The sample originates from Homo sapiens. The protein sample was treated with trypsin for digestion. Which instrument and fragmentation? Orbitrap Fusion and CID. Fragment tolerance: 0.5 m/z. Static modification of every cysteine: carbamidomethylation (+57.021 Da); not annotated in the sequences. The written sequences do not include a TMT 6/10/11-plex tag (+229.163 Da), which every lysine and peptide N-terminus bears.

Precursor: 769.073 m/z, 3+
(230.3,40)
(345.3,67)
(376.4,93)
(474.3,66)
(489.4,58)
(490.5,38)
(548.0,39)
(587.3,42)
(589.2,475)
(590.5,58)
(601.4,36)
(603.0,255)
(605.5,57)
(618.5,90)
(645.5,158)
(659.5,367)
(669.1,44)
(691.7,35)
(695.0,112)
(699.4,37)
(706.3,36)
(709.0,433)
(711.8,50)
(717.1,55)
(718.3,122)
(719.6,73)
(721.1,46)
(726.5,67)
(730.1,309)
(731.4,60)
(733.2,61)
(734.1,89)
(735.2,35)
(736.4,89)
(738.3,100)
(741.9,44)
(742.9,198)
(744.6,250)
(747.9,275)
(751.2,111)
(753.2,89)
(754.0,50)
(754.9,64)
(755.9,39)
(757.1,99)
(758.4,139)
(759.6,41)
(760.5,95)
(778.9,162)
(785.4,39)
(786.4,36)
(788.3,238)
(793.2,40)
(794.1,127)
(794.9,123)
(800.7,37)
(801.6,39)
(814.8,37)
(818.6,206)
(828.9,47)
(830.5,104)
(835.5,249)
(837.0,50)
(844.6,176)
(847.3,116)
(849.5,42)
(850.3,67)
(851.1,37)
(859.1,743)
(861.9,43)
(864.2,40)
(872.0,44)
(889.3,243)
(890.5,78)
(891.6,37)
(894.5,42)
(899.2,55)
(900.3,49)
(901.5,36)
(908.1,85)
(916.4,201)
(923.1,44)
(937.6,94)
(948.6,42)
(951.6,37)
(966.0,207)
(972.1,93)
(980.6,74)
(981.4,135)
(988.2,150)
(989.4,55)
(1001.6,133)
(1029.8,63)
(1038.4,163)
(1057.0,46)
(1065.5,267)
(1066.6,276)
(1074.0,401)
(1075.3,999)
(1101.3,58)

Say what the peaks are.
m/z 859.1: y13++
m/z 589.2: b3
m/z 709.0: b8++
m/z 659.5: b7++
m/z 730.1: y11++
m/z 603.0: b6++
m/z 744.6: b9++
m/z 835.5: b11-H2O++
m/z 889.3: y8
m/z 788.3: b10++
m/z 966.0: b13++
m/z 916.4: y14++
m/z 844.6: b11++
m/z 778.9: b10-H2O++
m/z 988.2: y9
m/z 981.4: y15++
m/z 1001.6: b14++
m/z 718.3: b4
m/z 847.3: b5
m/z 937.6: b12++
m/z 890.5: y8 isotope
m/z 731.4: y6
m/z 989.4: y9 isotope

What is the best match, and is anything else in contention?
{"DEDEEKLVASLWGAER": "firm"}